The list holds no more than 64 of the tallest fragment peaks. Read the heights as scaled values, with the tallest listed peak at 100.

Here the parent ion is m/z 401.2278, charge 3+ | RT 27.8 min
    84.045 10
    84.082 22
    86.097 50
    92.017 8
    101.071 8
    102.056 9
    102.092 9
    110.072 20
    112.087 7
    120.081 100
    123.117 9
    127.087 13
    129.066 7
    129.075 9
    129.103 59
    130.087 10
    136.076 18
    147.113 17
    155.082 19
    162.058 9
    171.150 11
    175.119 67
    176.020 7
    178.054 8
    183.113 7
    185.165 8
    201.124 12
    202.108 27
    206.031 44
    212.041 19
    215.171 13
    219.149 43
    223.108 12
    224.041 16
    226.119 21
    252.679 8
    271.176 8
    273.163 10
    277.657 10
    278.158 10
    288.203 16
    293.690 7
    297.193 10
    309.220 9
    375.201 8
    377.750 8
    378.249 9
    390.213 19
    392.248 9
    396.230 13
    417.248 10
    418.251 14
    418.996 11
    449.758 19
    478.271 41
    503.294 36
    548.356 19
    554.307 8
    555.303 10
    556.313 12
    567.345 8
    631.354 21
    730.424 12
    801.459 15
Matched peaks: 84.05 E-18 immonium | 84.08 K-17 immonium | 101.07 Q immonium | 102.06 E immonium | 112.09 R-17 immonium | 120.08 F immonium | 175.12 y1 | 219.15 a2 | 226.12 internal GPA | 375.20 y3 | 449.76 b9^2+ | 478.27 y9^2+ | 503.29 y4 | 631.35 y5 | 730.42 y6 | 801.46 y7
Ranking:
1) FVGPAVQKAER (very high, 99%)
Mods: none | Calculated mass: 1200.6615 Da | Precursor error: +0.1 ppm | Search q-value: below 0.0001 | Protein: Uncharacterized protein (Esi_0024_0181, D8LJB3) | Taxon: Ectocarpus siliculosus | Precursor neutral mass: 1200.662 Da

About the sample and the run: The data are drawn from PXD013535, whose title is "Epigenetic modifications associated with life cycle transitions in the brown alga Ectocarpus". In terms of species, the sample is from Ectocarpus siliculosus. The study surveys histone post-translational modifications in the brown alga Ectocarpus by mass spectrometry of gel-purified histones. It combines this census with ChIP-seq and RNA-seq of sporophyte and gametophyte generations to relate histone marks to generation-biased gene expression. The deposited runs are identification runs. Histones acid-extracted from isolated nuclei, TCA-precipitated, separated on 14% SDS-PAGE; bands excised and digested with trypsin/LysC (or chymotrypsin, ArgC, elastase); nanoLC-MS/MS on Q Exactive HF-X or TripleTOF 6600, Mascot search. Sample conditions: strain: Ec32; material: histones from isolated nuclei; extract: acid-extracted histones, SDS-PAGE gel band, protease digest. For digestion, trypsin was used. Instrument and fragmentation method: Q Exactive HF-X, HCD.